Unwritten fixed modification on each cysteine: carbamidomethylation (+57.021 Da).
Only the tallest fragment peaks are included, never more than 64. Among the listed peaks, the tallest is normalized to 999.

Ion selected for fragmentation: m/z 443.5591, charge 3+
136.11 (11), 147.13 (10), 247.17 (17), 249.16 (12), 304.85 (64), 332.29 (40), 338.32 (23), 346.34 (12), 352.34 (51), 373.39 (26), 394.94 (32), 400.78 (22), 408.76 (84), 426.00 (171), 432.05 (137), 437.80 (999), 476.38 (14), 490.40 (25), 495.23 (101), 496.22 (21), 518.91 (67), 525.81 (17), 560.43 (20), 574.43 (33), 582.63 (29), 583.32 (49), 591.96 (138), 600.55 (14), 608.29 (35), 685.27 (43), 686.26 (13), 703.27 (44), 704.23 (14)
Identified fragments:
mz,ion
591.96,b9++
495.23,y4
408.76,b6-H2O++
518.91,y8++
304.85,y5++
352.34,b5-H2O++
703.27,b5-H2O
332.29,y3
608.29,y5
373.39,y6++
490.40,b7-H2O++
496.22,y4 isotope
704.23,b5-H2O isotope
Suggested sequence: EYYKHLYANK
Confidence: confident
Other possibilities: n/a
Mods: none | Explained intensity: 30% | Bond coverage: 6 of 9 | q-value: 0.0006 | Precursor neutral mass: 1327.655 Da | Stretches of unproven order: E1-Y2, Y3-K4, A8-N9

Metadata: Sample conditions: run type: standard; material: synthetic tryptic peptide pool. Spectra from Orbitrap Fusion ETD, fragmentation method CID. Fragment m/z values are accurate only to about 0.5. The sample consists of synthetic peptides.